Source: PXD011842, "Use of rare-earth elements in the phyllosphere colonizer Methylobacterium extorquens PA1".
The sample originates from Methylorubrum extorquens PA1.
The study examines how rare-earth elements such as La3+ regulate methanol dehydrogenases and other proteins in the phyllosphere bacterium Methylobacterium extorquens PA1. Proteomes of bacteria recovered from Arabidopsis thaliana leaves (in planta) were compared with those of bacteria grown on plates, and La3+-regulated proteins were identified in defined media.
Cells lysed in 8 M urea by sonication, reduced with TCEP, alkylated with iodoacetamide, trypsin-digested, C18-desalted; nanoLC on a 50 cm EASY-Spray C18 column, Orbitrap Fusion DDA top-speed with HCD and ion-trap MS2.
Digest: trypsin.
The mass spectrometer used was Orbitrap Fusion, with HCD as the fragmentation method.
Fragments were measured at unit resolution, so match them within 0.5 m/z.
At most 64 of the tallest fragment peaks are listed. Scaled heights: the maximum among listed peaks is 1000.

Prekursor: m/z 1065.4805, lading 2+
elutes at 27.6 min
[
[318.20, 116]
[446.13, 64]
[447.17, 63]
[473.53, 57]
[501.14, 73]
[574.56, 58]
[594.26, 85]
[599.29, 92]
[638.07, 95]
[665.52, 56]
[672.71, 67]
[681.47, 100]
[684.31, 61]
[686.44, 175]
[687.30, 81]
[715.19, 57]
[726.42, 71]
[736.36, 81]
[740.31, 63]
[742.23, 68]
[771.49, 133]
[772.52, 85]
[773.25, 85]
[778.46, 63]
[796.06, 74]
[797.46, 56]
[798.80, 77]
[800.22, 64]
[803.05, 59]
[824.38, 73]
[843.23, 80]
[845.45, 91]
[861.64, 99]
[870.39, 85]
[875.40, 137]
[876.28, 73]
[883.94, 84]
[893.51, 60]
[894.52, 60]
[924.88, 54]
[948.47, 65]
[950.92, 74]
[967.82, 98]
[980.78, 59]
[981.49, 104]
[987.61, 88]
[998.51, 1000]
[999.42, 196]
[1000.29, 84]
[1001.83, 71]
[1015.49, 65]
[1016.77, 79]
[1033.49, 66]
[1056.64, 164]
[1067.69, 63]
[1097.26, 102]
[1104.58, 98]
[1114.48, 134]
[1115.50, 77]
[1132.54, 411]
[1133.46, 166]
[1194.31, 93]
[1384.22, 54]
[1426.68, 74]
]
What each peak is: 318.20 -> y3 | 686.44 -> y7 | 773.25 -> y8 | 998.51 -> y11 | 843.23 -> y20(2+) | 446.13 -> b4 | 875.40 -> b10 | 1033.49 -> b12 | 1132.54 -> b13 | 501.14 -> y5-NH3 | 981.49 -> y11-NH3 | 599.29 -> b7-H2O | 1015.49 -> b12-H2O | 1114.48 -> b13-H2O | 948.47 -> a11 | 1104.58 -> a13 | 1056.64 -> p-H2O(2+) | 687.30 -> y7 M+1 | 876.28 -> b10 M+1 | 999.42 -> y11 M+1 | 1133.46 -> b13 M+1
Peptide candidates:
* [Carbamidomethyl]-AGEMGGGSGNTGVPGASPAAEGNK, very low